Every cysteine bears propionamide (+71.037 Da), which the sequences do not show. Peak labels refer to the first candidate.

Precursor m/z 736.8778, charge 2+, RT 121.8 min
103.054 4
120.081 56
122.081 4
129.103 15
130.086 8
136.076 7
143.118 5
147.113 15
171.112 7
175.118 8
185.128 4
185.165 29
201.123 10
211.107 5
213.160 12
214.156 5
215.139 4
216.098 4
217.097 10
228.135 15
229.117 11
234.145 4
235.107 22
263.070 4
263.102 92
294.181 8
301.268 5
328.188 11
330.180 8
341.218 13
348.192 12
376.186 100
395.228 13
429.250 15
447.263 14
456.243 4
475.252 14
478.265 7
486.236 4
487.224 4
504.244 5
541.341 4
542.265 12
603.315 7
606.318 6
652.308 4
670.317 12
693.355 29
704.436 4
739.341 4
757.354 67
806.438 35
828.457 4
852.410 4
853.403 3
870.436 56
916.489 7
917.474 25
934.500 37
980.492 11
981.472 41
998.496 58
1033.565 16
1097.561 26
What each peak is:
147.113	y1
294.181	y2
395.228	y3
542.265	y4
670.317	y5
757.354	y6
870.436	y7
998.496	y8
1097.561	y9
263.102	b2
376.186	b3
475.252	b4
603.315	b5
129.103	y1-H2O
130.086	y1-NH3
478.265	y4-CH4SO
652.308	y5-H2O
693.355	y6-CH4SO
739.341	y6-H2O
806.438	y7-CH4SO
853.403	y7-NH3
934.500	y8-CH4SO
980.492	y8-H2O
981.472	y8-NH3
1033.565	y9-CH4SO
235.107	a2
348.192	a3
447.263	a4
185.165	internal LV-CO
201.123	internal LS
213.160	internal LV
216.098	internal SQ
228.135	internal VQ
229.117	internal DL
328.188	internal DLV
341.218	internal LVQ
456.243	internal DLVQ
120.081	imm F
Peptide call: FDLVQLSQM[+15.9949]TFK
ID confidence: very high
Also possible: -
PTMs: oxidation on M9
Molecular formula: C67H105N15O20S
Calculated monoisotopic mass: 1471.7381 Da
Precursor mass error: +2.0 ppm
Backbone bonds with an ion: 10 of 11
Protein: 1-deoxy-D-xylulose 5-phosphate reductoisomerase, apicoplastic (PANT1444_LOCUS19173, A0A7S0I114)
Protein positions: 501-512

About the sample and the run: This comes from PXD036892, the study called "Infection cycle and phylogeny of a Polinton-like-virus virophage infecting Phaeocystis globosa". Conditions of this sample: method: Q Exactive HF. enzyme=trypsin. For these spectra the fragmentation method was HCD.